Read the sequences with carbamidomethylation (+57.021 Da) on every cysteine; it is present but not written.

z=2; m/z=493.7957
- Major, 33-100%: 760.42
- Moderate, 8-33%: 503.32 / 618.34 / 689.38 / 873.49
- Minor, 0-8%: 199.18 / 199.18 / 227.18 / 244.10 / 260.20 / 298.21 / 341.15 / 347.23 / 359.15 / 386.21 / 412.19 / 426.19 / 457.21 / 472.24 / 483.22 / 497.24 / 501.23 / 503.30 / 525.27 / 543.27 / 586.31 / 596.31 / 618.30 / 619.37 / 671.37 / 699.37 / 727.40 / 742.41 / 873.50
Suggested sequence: LLAADGVSLK, probability 99%
PTMs: none; Mass error: -4.0 ppm; Bond coverage: 7 of 9; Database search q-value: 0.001; Species: Akkermansia muciniphila; Observed mass: 985.577 Da; Specificity: one end was not made by the enzyme
Interpreted peaks: y2 at 260.20 | y3 at 347.23 | y5 at 503.32 | y6 at 618.34 | y7 at 689.38 | y8 at 760.42 | y9 at 873.50 | b2 at 227.18 | b3 at 298.21 | b8 at 727.40 | y7-18 at 671.37 | y8-18 at 742.41 | a2 at 199.18 | int DGVS at 359.15

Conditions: Organism: Akkermansia muciniphila ATCC BAA-835. Recorded for this sample: strain: ATCC BAA-835; treatment: monoculture; medium: BHI base medium; material: cell pellet; time: 24 h. Digestion of the proteins employed trypsin. Mass spectrometer used: timsTOF Pro.